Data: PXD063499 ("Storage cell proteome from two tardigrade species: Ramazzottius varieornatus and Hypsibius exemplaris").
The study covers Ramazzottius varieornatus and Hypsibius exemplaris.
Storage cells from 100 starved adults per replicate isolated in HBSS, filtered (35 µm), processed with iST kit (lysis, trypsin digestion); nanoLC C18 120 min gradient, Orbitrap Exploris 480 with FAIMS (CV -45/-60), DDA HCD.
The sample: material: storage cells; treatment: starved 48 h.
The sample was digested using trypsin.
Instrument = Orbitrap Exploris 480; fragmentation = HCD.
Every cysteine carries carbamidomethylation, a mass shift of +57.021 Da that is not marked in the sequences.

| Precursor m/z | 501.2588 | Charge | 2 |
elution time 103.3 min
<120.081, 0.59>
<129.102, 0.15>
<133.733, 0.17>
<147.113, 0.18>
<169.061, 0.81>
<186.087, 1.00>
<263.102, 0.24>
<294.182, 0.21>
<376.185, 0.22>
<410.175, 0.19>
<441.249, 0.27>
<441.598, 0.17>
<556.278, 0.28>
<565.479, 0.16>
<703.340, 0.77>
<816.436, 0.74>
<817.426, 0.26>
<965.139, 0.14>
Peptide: GQIFDFFK (confident)
Molecular formula: C50H68N10O12
Theoretical neutral mass: 1000.5018 Da
Cleavages seen: 6 of 7
Protein: N-acetyl-D-glucosamine kinase (RvY_04141-1, A0A1D1V0N0)
Location: 196-203
Peak annotations:
* 186.087 = b2
* 169.061 = b2-NH3
* 703.340 = y5
* 816.436 = y6
* 120.081 = imm(F)
* 556.278 = y4
* 441.249 = y3
* 263.102 = int FD
* 376.185 = int IFD
* 294.182 = y2
* 410.175 = int FDF
* 147.113 = y1
* 129.102 = y1-H2O